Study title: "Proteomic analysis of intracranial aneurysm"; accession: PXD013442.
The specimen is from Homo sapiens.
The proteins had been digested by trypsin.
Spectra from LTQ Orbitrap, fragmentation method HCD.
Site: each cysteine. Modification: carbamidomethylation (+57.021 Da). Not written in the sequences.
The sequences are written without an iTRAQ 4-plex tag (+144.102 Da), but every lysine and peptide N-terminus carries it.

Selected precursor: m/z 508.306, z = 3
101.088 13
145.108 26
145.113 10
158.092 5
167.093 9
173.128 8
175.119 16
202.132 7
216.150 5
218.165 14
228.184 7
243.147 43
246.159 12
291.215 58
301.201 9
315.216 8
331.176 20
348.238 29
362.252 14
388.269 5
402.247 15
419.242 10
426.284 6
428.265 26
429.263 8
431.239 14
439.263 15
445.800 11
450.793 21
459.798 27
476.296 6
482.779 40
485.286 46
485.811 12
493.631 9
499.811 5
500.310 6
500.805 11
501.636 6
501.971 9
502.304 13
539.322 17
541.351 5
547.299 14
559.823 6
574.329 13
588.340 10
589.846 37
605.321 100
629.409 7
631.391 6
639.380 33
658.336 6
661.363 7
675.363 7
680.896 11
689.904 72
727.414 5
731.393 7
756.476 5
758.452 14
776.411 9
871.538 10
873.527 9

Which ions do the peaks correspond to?
291.215: y1 +K
348.238: y2 +G
605.321: y4 +PC
439.263: y5++ +K
482.779: y6++ +S
539.322: y7++ +I
589.846: y8++ +T
639.380: y9++ +V
246.159: b1 +T
459.798: b6++
588.340: b8++ +PC
428.265: b3-H2O
541.351: b4-H2O
450.793: b6-H2O++
499.811: b7-NH3++
218.165: a1
502.304: parent-H2O+++
500.310: b7-NH3++ iso1

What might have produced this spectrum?
TVTISKPCGK
Chance of being right: 99%